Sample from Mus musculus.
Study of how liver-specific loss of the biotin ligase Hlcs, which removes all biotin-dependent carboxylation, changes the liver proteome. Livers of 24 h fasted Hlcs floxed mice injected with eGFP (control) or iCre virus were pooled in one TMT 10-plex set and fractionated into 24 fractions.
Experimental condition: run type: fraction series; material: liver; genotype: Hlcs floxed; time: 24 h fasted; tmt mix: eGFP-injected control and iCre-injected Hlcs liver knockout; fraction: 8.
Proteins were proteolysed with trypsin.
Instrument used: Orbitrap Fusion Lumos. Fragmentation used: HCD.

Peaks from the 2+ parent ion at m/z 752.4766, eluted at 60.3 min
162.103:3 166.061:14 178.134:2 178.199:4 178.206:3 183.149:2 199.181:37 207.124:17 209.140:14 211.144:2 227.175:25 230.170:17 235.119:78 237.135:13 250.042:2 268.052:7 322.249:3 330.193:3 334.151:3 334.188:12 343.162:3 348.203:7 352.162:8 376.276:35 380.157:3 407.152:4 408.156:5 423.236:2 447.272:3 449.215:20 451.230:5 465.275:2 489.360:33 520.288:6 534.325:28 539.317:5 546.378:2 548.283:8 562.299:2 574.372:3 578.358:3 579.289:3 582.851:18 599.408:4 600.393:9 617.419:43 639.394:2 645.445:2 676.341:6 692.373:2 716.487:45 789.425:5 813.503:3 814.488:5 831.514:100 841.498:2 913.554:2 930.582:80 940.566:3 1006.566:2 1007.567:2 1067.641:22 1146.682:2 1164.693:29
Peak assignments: y1 = 376.276, y2 = 489.360, y3 = 617.419, y4 = 716.487, y5 = 831.514, y6 = 930.582, y7 = 1067.641, y7^2 = 534.325, y8 = 1164.693, y8^2 = 582.851, y9^2 = 639.394, b2 = 227.175, b5 = 574.372, y3-18 = 599.408, y3-17 = 600.393, y5-18 = 813.503, y5-17 = 814.488, y6-17 = 913.554, y8-18 = 1146.682, b3-18 = 322.249, a2 = 199.181, a5 = 546.378, LP-28 internal = 183.149, PH-28 internal = 207.124, HV-28 internal = 209.140, LP internal = 211.144, PH internal = 235.119, HV internal = 237.135, PHV internal = 334.188, DVQ internal = 343.162, LPH internal = 348.203, HVD internal = 352.162, LPHV internal = 447.272, PHVD internal = 449.215, HVDV internal = 451.230, PHVDV internal = 548.283, PHVDVQ internal = 676.341, cleaved tag = 230.170
Candidate peptides:
1. LILPHVDVQLK(+229.16) (prob. 99%)
Modifications: a TMT 6/10/11-plex tag on K11
Molecular formula: C68[13C]4H123N16[15N]O17
Theoretical neutral mass: 1502.9387 Da
Mass error: -0.1 ppm
Matched intensity: 89%
Cleavages seen: 9 of 10
Taxon: Mus musculus
Stretches of unproven order: none